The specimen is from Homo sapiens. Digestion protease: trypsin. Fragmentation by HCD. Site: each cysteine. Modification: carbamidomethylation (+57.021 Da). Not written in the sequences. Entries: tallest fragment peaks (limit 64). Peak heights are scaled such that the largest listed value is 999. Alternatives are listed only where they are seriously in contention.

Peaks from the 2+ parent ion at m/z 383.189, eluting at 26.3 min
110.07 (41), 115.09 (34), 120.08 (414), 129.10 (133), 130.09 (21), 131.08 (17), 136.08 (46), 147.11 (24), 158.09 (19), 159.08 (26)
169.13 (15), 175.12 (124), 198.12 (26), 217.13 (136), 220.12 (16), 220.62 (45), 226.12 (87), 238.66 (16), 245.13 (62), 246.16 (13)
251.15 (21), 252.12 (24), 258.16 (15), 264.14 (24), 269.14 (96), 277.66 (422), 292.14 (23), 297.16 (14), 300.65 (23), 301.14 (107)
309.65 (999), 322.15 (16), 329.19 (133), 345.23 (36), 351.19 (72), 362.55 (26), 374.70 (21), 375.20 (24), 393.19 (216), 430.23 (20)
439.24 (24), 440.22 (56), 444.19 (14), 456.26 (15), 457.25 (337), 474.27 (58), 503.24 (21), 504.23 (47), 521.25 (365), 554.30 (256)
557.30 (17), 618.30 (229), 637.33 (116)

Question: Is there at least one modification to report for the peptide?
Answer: Reportable modification: yes; oxidation on M5.

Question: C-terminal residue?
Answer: Arginine (R)

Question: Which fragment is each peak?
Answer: 175.12 y1 | 322.15 y2 | 393.19 y3 | 521.25 y4 | 618.30 y5 | 309.65 y5²⁺ | 245.13 b2 | 158.09 y1-NH3 | 258.16 y2-CH4SO | 329.19 y3-CH4SO | 457.25 y4-CH4SO | 503.24 y4-H2O | 504.23 y4-NH3 | 554.30 y5-CH4SO | 277.66 y5-CH4SO²⁺ | 301.14 y5-NH3²⁺ | 217.13 a2 | 351.19 precursor-CH4SO²⁺ | 198.12 internal-PQ-CO | 226.12 internal-PQ | 297.16 internal-PQA | 444.19 internal-PQAM(ox) | 120.08 immonium F

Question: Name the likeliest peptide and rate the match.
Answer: FPQAM(ox)R
How sure: 99%

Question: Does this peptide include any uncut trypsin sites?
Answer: No, none.

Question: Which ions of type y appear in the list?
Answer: y1, y2, y3, y4 and y5.

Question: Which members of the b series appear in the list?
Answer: b2.